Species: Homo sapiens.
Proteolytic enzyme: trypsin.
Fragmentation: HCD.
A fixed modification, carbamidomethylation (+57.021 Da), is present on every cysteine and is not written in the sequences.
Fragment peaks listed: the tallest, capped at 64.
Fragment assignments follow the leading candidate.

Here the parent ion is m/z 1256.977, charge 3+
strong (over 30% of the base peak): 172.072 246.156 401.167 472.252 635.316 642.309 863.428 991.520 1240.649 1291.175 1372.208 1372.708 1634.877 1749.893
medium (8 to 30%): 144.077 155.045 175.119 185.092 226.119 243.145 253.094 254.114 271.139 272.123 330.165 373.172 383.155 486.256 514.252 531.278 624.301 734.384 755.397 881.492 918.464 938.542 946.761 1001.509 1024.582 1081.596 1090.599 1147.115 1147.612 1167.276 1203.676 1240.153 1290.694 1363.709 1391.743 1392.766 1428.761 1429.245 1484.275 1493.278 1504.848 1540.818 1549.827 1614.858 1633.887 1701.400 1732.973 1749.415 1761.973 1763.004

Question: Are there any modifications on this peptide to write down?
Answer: Yes. Modification(s): deamidation on Q9.

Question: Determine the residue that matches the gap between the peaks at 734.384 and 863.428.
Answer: The gap comes to 129.044. The residue that fits is glutamate (E), residue mass 129.043.

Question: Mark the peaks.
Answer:
m/z 175.12: y1
m/z 246.16: y2
m/z 472.25: y4
m/z 635.32: y5
m/z 734.38: y6
m/z 863.43: y7
m/z 991.52: y8
m/z 1090.60: y9
m/z 1203.68: y10
m/z 1290.69: y11
m/z 1391.74: y12
m/z 1504.85: y13
m/z 1633.89: y14
m/z 1761.97: y15
m/z 881.49: y15++
m/z 1081.60: y19++
m/z 1147.12: y20++
m/z 1240.15: y21++
m/z 1372.21: y23++
m/z 1428.76: y24++
m/z 1493.28: y25++
m/z 1549.83: y26++
m/z 1749.89: y30++
m/z 172.07: b2
m/z 271.14: b3
m/z 1363.71: y23-NH3++
m/z 1484.28: y25-H2O++
m/z 1540.82: y26-H2O++
m/z 155.05: b2-NH3
m/z 254.11: b3-NH3
m/z 144.08: a2
m/z 243.15: a3
m/z 185.09: internal PS
m/z 272.12: internal PSS
m/z 330.17: internal SEL
m/z 401.17: internal PSSE
m/z 514.25: internal PSSEL
m/z 1147.61: y20++ isotope
m/z 1372.71: y23++ isotope
m/z 1634.88: y14 isotope

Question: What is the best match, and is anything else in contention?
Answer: GNVPSSELQ(+0.98)IYTWMDATLKELTSLVKEVYPEAR (prob. 0.98)

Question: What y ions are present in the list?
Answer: y1, y2, y4, y5, y6, y7, y8, y9, y10, y11, y12, y13, y14, y15, y19, y20, y21, y23, y24, y25, y26 and y30.

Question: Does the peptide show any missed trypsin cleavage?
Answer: n = 2; after K19 and K26.

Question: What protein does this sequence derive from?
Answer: Histone deacetylase complex subunit SAP18 (SAP18, O00422), residues 49 to 81.

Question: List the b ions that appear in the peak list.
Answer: b2 and b3.